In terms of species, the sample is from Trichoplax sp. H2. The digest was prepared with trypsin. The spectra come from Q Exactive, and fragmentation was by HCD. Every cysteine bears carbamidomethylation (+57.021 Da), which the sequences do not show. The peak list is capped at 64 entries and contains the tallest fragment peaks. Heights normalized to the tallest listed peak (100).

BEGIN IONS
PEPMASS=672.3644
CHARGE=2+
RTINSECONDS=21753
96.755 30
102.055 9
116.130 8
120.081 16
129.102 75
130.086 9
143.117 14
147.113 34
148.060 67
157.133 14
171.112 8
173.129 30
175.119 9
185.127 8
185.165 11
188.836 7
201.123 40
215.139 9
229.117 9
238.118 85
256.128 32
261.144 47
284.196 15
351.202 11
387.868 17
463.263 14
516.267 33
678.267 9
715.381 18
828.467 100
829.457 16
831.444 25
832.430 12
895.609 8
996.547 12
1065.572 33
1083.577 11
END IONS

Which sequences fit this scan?
KVVCLDIPASIE [99%]

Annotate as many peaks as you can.
mz,ion
828.467,b(7)
238.118,int PAS-H2O
148.060,y(1)
261.144,y(2)
1065.572,b(10)-H2O
516.267,y(5)
256.128,int PAS
715.381,b(6)
463.263,b(8)++
996.547,b(9)
1083.577,b(10)
102.055,immonium E

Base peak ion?
At m/z 828.467 the ion is b(7), which denotes the first 7 residues (KVVCLDI), charge 1+.